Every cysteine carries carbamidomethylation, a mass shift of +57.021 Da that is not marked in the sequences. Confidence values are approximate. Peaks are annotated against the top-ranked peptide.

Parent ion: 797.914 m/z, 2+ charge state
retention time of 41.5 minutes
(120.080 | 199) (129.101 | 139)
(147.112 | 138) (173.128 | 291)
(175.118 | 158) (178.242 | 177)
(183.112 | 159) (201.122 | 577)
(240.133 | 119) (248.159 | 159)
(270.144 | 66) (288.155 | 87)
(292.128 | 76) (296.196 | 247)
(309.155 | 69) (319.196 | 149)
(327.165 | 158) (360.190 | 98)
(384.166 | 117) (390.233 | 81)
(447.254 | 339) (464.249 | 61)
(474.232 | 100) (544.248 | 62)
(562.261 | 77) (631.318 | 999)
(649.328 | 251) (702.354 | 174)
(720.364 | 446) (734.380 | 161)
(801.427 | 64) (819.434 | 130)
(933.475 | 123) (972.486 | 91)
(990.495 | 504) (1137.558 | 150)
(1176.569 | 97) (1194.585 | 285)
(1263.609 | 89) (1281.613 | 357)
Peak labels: 147.112 [y1 +K], 248.159 [y2 +T], 319.196 [y3 +A], 390.233 [y4 +A], 447.254 [y5 +G], 649.328 [y6 +W[Oxidation]], 720.364 [y7 +A], 819.434 [y8 +V], 933.475 [y9 +N], 990.495 [y10 +G], 1137.558 [y11 +F], 1194.585 [y12 +G], 1281.613 [y13 +S], 201.122 [b2 +IS], 129.101 [y1-H2O], 631.318 [y6-H2O], 702.354 [y7-H2O], 801.427 [y8-H2O], 972.486 [y10-H2O], 1176.569 [y12-H2O], 1263.609 [y13-H2O], 183.112 [b2-H2O], 296.196 [b3-H2O], 173.128 [a2], 270.144 [internal-SLS-H2O], 288.155 [internal-SLS], 292.128 [internal-SGF], 120.080 [F immonium]
Top hit: ISLSGFGNVAW[Oxidation]GAATK
ID confidence: strong, 90%
Close rivals: none
Monoisotopic mass: 1593.8151 Da
Backbone bonds with an ion: 14 of 15
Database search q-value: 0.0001
Measured neutral mass: 1593.813 Da
Order not shown by the fragments: I1-S2

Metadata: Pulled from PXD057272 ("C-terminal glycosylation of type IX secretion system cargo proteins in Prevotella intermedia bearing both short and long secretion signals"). Species sampled: Prevotella intermedia ATCC 25611 = DSM 20706. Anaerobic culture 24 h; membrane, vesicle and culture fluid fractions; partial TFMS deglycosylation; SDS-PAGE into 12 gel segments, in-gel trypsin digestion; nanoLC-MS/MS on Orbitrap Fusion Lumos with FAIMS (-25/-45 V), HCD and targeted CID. Recorded for this sample: strain: ATCC 25611; medium: brain-heart infusion and tryptic soy broth with hemin, vitamin K and cysteine; time: 24 h growth. Digested with trypsin. The experiment used Orbitrap Fusion Lumos as its mass spectrometer.